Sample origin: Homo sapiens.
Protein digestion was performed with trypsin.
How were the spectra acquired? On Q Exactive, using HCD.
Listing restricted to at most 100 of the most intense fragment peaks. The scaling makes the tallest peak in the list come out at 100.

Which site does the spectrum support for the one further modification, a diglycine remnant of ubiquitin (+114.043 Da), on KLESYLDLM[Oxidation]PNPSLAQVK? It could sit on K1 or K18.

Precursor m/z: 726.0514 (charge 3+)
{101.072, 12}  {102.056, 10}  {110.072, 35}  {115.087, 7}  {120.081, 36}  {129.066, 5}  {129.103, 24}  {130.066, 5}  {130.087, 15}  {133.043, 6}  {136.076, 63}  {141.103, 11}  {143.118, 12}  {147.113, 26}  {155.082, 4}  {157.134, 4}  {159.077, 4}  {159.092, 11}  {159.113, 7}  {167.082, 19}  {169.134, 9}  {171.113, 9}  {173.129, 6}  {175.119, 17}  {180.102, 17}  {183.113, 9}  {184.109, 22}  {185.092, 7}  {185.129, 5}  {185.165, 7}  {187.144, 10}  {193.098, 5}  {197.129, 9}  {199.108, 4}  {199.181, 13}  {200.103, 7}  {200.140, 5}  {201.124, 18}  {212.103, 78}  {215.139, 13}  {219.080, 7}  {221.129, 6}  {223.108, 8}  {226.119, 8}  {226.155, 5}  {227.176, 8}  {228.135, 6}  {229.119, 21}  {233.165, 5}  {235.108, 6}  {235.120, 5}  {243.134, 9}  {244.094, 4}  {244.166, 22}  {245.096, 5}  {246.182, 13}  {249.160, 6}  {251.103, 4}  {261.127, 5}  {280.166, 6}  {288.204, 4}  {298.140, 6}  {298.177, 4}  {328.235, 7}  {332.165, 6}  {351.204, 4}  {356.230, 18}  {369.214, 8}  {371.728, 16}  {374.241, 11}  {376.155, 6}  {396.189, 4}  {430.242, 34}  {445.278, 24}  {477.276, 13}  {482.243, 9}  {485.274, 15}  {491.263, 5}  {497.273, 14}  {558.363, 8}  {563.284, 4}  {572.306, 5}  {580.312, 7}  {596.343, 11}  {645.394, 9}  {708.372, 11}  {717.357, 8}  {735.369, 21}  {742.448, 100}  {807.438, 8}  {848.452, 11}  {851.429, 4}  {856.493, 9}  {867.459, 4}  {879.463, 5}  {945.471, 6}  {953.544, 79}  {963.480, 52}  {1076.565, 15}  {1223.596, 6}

K1 bears the modification, and the peptide is K[GG]LESYLDLM[Oxidation]PNPSLAQVK. With the modification on K1 there is a fit to y7 at 742.448, y9 at 953.544 and b7 at 963.480; with it on K18 there is not.

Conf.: 99%
Peak identities:
ion	m/z
imm Q	101.072
imm E	102.056
y1-H2O	129.103
y1-NH3	130.087
imm Y	136.076
y1	147.113
internal LA-CO	157.134
internal PS-H2O	167.082
internal SL-CO	173.129
internal SL-H2O	183.113
internal PN-CO	184.109
internal PS	185.092
internal LA	185.129
internal AQ	200.103
internal QV-CO	200.140
internal SL	201.124
internal PN	212.103
internal LE-CO	215.139
internal SY-CO	223.108
internal QV	228.135
internal LD	229.119
internal LE	243.134
internal M[Oxidation]P	245.096
y2	246.182
internal SY	251.103
internal LM[Oxidation]	261.127
internal PSL-H2O	280.166
internal PSL	298.177
a2	328.235
b2	356.230
internal PSLA	369.214
y7^2	371.728
y3	374.241
internal DLM[Oxidation]	376.155
internal PNPS	396.189
y4	445.278
y9^2	477.276
b7^2	482.243
b3	485.274
internal PSLAQ	497.273
y5	558.363
b4	572.306
internal PNPSLA	580.312
internal PSLAQV	596.343
y6	645.394
b5-H2O	717.357
b5	735.369
y7	742.448
b6	848.452
y8	856.493
b7-H2O	945.471
y9	953.544
b7	963.480
b8	1076.565
b9	1223.596